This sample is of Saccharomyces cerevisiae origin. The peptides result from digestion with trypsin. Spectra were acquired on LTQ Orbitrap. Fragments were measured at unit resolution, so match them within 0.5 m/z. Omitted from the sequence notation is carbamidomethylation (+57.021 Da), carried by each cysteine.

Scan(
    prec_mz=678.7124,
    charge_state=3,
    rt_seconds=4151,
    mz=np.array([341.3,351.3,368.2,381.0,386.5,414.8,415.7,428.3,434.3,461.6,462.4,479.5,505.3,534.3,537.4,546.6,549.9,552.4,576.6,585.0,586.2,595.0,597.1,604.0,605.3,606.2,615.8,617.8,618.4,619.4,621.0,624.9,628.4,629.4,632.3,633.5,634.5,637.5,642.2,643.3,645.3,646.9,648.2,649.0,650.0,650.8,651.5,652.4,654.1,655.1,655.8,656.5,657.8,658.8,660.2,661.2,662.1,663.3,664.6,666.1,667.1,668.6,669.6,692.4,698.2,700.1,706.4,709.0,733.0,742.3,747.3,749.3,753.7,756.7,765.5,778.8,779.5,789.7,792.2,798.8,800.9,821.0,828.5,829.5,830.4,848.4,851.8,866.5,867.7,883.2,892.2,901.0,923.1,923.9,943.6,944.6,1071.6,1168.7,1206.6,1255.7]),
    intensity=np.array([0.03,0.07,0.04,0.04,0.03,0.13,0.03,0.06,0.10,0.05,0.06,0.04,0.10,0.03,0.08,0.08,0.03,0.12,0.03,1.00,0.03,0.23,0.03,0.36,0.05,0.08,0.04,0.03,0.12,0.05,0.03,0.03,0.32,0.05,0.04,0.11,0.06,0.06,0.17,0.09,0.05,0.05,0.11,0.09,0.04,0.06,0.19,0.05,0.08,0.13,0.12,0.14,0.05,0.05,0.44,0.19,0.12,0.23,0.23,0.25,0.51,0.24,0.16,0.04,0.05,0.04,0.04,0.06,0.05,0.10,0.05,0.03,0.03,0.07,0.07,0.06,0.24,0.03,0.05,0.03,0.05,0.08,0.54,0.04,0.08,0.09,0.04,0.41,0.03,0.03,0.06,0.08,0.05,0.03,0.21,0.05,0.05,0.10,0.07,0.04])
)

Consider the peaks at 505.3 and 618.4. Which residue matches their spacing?
Gap of 113.1 observed, consistent with residue mass 113.1 for leucine or isoleucine (L/I).

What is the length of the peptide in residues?
19 residues.

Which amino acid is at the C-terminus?
K = lysine.

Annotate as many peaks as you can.
y11²⁺ at 585.0; y8 at 828.5; b8 at 866.5; b11²⁺ at 604.0; y12²⁺ at 628.4; b7 at 779.5; b11-H2O²⁺ at 595.0; y9 at 943.6; b6 at 651.5; y8²⁺ at 414.8; b5 at 552.4; y6 at 618.4; y4 at 434.3; y11 at 1168.7; y5 at 505.3; y14²⁺ at 742.3; y16²⁺ or b8-H2O at 848.4; b10-H2O²⁺ at 537.4; b17²⁺ at 901.0; b14²⁺ at 765.5; b11 at 1206.6; b13²⁺ at 709.0; y6+i at 619.4; y10 at 1071.6; y13²⁺ at 692.4; y8+i at 829.5; y12 at 1255.7; b5-H2O at 534.3

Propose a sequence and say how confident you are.
TTHVIVQSPQDPIIATVSK [firm, 99%]

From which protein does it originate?
Regulator of Ty1 transposition protein 107 (RTT107, P38850), residues 161 to 179.